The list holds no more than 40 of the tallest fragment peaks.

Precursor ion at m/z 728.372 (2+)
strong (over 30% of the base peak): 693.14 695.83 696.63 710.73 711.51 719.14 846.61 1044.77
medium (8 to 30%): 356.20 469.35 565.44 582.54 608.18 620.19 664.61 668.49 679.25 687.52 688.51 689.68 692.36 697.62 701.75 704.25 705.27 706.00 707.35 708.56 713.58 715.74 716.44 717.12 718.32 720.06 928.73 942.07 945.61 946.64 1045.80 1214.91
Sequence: LQAVVVNGSM[+15.9949]EHR
Confidence in the match: 90%
Other possibilities: n/a
PTMs: oxidation on M10
Formula: C60H102N20O20S
Share of listed intensity explained: 27%
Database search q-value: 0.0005
Precursor neutral mass: 1454.729 Da
Matched peaks: 719.14 (parent-H2O++) | 1044.77 (y9) | 846.61 (y7) | 608.18 (y11++) | 945.61 (y8) | 1045.80 (y9 isotope) | 946.64 (y8 isotope) | 1214.91 (y11)

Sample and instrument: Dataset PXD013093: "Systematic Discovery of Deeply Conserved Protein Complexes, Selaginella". Organism(s): Selaginella moellendorffii. Proteins were cut into peptides with trypsin. Instrument for these spectra: Orbitrap Fusion Lumos. Low-resolution MS/MS; allow 0.5 m/z on fragment masses.